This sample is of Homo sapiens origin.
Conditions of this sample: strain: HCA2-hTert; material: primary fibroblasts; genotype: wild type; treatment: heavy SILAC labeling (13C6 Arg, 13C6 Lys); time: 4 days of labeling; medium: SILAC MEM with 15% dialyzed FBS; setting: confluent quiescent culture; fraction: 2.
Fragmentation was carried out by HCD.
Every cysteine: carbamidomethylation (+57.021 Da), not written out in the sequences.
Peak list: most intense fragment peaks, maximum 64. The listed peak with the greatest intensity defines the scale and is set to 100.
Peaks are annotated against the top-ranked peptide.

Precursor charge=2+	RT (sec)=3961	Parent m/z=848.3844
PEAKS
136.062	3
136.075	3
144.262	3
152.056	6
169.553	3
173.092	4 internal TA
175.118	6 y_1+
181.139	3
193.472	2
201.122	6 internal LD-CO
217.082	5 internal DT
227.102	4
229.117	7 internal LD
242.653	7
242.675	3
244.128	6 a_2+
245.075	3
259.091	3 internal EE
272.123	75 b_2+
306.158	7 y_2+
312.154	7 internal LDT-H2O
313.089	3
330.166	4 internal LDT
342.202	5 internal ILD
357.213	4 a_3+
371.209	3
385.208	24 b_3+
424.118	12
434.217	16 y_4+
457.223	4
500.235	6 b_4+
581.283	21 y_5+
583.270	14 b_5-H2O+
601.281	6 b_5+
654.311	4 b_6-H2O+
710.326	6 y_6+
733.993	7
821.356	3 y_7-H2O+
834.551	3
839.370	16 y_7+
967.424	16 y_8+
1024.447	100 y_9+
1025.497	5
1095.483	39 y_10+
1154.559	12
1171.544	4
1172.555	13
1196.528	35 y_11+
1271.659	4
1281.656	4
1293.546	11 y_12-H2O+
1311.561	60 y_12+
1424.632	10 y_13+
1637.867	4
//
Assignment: [+43.0058]-DILDTAGQEEFGAMR
ID confidence: 99%
Precursor mass error: -1.6 ppm
Backbone bonds with an ion: 12 of 14
Observed mass: 1694.754 Da
Order not fixed by the main ion series: D1-I2, G12-A13